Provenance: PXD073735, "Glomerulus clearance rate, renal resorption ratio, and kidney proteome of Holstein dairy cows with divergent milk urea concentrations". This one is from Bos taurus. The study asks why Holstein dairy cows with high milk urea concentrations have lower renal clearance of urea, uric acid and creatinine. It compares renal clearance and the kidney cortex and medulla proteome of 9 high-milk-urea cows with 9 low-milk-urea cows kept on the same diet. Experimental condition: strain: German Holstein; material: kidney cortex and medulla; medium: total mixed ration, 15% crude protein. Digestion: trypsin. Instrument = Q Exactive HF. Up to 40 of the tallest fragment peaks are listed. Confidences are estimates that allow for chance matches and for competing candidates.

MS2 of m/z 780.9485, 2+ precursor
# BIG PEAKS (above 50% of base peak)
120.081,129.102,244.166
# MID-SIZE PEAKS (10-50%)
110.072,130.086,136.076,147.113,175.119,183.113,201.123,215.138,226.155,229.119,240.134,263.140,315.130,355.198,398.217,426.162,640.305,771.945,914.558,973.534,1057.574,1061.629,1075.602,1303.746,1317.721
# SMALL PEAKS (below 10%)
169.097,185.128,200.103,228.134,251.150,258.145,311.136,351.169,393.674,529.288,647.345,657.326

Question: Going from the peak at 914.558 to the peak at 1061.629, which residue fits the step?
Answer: Subtraction gives 147.071, which matches the residue mass of phenylalanine (F) (147.068).

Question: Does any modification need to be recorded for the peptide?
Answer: None.

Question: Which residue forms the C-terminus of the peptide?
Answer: The residue is lysine (K).

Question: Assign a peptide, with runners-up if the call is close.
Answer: KEELFTLTLIEPK - very strong

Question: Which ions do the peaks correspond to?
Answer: 147.113 y_1 +K; 244.166 y_2 +P; 914.558 y_8; 1061.629 y_9 +F; 1303.746 y_11 +EL; 258.145 b_2 +KE; 647.345 b_5 +ELF; 1075.602 b_9; 1317.721 b_11 +IE; 129.102 y_1-H2O; 130.086 y_1-NH3; 226.155 y_2-H2O; 355.198 y_3-H2O; 240.134 b_2-H2O; 771.945 parent-H2O++; 215.138 int(TL); 120.081 F immonium

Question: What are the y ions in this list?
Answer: y1, y2, y8, y9 and y11.

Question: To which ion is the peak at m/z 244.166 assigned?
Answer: m/z 244.166: y_2, the last 2 residues (PK), charge 1+.

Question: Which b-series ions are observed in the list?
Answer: b2, b5, b9 and b11.